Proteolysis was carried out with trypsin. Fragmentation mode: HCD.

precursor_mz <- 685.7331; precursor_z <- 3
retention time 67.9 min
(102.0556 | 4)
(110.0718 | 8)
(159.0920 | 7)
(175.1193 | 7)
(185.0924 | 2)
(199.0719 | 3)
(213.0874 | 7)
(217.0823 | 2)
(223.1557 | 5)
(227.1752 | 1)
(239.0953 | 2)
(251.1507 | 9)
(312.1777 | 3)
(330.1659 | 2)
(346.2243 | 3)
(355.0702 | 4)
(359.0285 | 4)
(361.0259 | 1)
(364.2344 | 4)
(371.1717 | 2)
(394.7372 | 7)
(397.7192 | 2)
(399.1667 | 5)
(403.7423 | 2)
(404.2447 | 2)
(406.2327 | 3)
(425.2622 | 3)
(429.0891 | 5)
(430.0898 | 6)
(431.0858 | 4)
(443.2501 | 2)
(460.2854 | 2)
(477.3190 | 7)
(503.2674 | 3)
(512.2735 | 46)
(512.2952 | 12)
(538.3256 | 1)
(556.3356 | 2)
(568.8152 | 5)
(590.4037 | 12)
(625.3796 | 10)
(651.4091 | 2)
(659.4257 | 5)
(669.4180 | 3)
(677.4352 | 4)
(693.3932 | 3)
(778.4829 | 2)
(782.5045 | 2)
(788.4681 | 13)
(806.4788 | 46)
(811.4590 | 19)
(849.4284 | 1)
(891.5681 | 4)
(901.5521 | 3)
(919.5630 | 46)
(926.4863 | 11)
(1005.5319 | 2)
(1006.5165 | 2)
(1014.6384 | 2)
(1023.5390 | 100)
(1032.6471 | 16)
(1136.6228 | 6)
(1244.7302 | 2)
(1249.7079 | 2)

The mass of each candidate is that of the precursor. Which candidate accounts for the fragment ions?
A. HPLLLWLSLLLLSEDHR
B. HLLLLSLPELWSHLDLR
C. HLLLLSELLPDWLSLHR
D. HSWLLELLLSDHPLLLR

The answer is C. Match counts for b and y ions: 2 for A, 7 for B, 24 for C and 1 for D.

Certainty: high
Peak identities:
  175.1193 y1
  312.1777 y2
  425.2622 y3
  512.2952 y4
  625.3796 y5
  811.4590 y6
  406.2327 y6++
  926.4863 y7
  1023.5390 y8
  512.2735 y8++
  1136.6228 y9
  568.8152 y9++
  1249.7079 y10
  251.1507 b2
  364.2344 b3
  477.3190 b4
  590.4037 b5
  677.4352 b6
  806.4788 b7
  403.7423 b7++
  919.5630 b8
  460.2854 b8++
  1032.6471 b9
  1244.7302 b11
  397.7192 y6-NH3++
  1005.5319 y8-H2O
  1006.5165 y8-NH3
  503.2674 y8-H2O++
  346.2243 b3-H2O
  659.4257 b6-H2O
  788.4681 b7-H2O
  394.7372 b7-H2O++
  901.5521 b8-H2O
  1014.6384 b9-H2O
  223.1557 a2
  778.4829 a7
  891.5681 a8
  185.0924 internal-PD-CO
  199.0719 internal-SE-H2O
  213.0874 internal-PD
  217.0823 internal-SE
  227.1752 internal-LL
  330.1659 internal-LSE
  399.1667 internal-PDW
  443.2501 internal-LLSE
  102.0556 imm(E)
  110.0718 imm(H)
  159.0920 imm(W)